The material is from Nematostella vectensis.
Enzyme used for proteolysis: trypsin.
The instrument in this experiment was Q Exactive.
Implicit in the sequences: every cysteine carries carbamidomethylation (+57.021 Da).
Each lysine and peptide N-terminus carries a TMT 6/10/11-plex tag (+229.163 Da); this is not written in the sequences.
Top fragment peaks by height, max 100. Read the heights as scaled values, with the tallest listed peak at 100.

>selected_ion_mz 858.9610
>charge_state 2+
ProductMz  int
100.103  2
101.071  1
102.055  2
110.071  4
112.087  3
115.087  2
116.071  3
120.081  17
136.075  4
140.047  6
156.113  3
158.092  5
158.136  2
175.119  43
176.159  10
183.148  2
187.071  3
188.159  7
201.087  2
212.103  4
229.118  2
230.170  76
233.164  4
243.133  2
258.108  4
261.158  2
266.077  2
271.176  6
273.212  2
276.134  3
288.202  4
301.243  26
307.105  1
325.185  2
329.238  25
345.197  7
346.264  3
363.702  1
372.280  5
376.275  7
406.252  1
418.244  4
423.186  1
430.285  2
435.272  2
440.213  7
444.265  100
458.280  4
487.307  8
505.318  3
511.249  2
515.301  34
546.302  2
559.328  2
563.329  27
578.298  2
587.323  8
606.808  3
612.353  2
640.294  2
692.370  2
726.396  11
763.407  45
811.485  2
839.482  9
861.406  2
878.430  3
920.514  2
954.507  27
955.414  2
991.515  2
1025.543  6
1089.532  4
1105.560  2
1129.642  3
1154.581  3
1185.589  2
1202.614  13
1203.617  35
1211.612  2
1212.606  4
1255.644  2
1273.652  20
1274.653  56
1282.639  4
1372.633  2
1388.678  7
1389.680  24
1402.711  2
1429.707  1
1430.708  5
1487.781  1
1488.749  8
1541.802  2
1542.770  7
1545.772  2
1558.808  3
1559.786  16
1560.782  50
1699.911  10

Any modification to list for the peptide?
Negative.

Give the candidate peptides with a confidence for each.
- VDAPNLDAEGAFIR [almost certain]

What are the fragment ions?
y1 +R: 175.12
y2 +I: 288.20
y3 +F: 435.27
y5 +GA: 563.33
y6 +E: 692.37
y7 +A: 763.41
y8 +D: 878.43
y9 +L: 991.52
y10 +N: 1105.56
y11 +P: 1202.61
y12 +A: 1273.65
y13 +D: 1388.68
b1 +V: 329.24
b2 +D: 444.27
b3 +A: 515.30
b4 +P: 612.35
b5 +N: 726.40
b6 +L: 839.48
b7 +D: 954.51
b8 +A: 1025.54
b9 +E: 1154.58
b10 +G: 1211.61
b11 +A: 1282.64
b12 +F: 1429.71
y1-NH3: 158.09
y2-NH3: 271.18
y3-NH3: 418.24
y5-NH3: 546.30
y8-NH3: 861.41
y11-NH3: 1185.59
y12-H2O: 1255.64
a1: 301.24
a3: 487.31
a6: 811.49
internal DA: 187.07
internal AE: 201.09
internal PN: 212.10
internal LD: 229.12
internal FI-CO: 233.16
internal AEG: 258.11
internal FI: 261.16
internal GAF: 276.13
internal PNL: 325.19
internal PNLD: 440.21
internal PNLDA: 511.25
internal PNLDAE: 640.29
imm(E): 102.06
imm(R-NH3): 112.09
imm(F): 120.08
intact tag: 230.17

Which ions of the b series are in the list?
b1, b2, b3, b4, b5, b6, b7, b8, b9, b10, b11 and b12.

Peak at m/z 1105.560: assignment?
m/z 1105.560, ion y10, the last 10 residues (NLDAEGAFIR), charge 1+.

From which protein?
Three-domain arginine kinase (I0FXI8), residues 832 to 845; the same sequence is also encoded elsewhere (other genes: 1).

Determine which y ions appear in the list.
y1, y2, y3, y5, y6, y7, y8, y9, y10, y11, y12 and y13.